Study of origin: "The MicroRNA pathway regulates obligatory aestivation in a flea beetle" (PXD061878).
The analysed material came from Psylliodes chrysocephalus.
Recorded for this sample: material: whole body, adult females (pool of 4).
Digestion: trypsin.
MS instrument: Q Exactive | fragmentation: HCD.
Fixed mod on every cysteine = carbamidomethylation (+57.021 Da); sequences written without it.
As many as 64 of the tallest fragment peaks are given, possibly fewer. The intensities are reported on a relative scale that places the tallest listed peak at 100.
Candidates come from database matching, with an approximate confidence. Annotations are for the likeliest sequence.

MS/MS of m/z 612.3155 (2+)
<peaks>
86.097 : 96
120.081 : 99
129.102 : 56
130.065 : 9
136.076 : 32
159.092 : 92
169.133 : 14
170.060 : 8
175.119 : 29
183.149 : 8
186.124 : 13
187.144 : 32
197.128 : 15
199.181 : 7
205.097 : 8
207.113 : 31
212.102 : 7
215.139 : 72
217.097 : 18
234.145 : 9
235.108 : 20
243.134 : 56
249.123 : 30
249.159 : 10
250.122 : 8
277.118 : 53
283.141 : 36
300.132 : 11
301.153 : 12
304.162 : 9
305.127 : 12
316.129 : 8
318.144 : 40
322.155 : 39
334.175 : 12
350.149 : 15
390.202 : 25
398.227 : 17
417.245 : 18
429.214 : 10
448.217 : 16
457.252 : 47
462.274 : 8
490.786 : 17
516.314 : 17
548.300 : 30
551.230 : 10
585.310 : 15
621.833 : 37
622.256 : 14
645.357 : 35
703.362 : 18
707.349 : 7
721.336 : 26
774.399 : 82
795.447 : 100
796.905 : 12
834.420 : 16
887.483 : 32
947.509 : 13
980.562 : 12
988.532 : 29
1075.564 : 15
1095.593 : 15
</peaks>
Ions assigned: 120.081 Imm-F, 86.097 Imm-L/I, 129.102 y1-H2O, 277.118 b2, 249.123 a2, 721.336 y7, 390.202 b3, 834.420 y8, 947.509 y9, 551.230 y5, 234.145 y2
First choice: FELLVASDDSK
Estimated probability: 90%
Modifications: none | Elemental formula: C54H86N12O20 | Calculated monoisotopic mass: 1222.6081 Da | Precursor mass error: +6.8 ppm | Matched intensity: 25%